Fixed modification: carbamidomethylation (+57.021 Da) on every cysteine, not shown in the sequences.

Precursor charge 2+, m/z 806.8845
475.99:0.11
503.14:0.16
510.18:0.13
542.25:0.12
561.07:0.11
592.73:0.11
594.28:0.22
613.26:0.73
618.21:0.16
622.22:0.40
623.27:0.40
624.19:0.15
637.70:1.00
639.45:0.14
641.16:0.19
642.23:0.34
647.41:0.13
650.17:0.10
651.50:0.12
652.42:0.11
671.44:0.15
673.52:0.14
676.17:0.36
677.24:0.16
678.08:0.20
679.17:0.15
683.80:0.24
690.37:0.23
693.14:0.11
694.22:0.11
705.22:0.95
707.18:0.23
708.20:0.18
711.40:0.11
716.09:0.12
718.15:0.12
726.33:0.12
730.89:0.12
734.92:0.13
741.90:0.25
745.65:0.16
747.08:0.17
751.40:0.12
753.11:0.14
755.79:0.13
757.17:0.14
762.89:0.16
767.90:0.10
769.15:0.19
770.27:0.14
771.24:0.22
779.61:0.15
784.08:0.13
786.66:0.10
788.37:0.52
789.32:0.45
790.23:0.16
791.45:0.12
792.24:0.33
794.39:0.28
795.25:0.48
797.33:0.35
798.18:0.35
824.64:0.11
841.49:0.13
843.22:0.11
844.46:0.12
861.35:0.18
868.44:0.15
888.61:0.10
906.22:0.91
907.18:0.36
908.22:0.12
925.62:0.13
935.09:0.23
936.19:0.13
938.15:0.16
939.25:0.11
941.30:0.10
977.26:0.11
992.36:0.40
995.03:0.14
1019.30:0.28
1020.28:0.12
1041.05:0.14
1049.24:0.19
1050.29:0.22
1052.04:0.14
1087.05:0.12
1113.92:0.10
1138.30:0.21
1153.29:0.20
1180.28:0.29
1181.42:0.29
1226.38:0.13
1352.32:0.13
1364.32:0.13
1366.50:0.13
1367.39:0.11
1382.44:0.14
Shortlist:
1. FIADFLGGSSDAGAER, 99%
Modified residues: none
Formula: C70H105N19O25
Monoisotopic mass: 1611.7529 Da
Error: +1.0 ppm
Intensity explained: 19%
Taxon: Ceratopteris richardii
Precursor neutral mass: 1611.754 Da
Explained peaks: 503.14 [y5] | 618.21 [y6] | 705.22 [y7] | 792.24 [y8] | 906.22 [y10] | 1019.30 [y11] | 594.28 [b5] | 707.18 [b6] | 1181.42 [b12] | 907.18 [y10 iso1] | 1020.28 [y11 iso1]

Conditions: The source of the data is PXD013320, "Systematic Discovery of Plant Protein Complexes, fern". Material from Ceratopteris richardii was analysed. Sample conditions: run type: fraction series; material: frond extract; extract: native extract, size exclusion chromatography. Enzyme: trypsin. Spectra were acquired on Orbitrap Fusion. Expect fragment mass errors of up to 0.5 m/z.